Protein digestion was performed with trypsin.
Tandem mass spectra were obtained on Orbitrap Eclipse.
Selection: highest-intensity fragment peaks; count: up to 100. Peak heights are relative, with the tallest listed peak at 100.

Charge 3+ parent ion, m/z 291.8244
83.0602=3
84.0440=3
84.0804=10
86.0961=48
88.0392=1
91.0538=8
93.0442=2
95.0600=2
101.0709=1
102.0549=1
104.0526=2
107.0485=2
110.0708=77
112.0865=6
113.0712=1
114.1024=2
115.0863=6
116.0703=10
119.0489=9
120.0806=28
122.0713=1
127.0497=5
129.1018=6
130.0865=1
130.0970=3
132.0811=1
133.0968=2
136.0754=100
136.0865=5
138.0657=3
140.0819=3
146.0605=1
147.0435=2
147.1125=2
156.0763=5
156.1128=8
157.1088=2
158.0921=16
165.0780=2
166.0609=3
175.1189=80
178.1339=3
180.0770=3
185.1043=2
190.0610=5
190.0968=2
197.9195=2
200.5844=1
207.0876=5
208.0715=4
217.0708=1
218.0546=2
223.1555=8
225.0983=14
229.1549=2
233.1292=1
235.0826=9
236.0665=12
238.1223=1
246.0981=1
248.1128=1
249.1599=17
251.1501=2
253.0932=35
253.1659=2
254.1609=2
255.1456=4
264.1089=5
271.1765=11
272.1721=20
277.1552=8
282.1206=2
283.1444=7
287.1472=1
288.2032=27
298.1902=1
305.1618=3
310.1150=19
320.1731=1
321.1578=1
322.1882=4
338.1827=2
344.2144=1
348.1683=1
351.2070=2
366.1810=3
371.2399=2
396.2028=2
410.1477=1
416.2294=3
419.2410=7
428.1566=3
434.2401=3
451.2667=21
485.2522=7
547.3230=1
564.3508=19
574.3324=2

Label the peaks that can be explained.
175.1189 → y1 +R
288.2032 → y2 +I
451.2667 → y3 +Y
564.3508 → y4 +I
351.2070 → y5^2 +H
310.1150 → b3 +GDH
157.1088 → y1-18
158.0921 → y1-17
271.1765 → y2-17
434.2401 → y3-17
547.3230 → y4-17
282.1206 → a3
223.1555 → int. HI-28
225.0983 → int. DH-28
249.1599 → int. IY-28
251.1501 → int. HI
253.0932 → int. DH
277.1552 → int. IY
86.0961 → immonium L/I
88.0392 → immonium D
110.0708 → immonium H
112.0865 → immonium R-17
136.0754 → immonium Y

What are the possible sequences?
GDHIYIR
Confidence: high

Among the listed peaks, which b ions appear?
b3.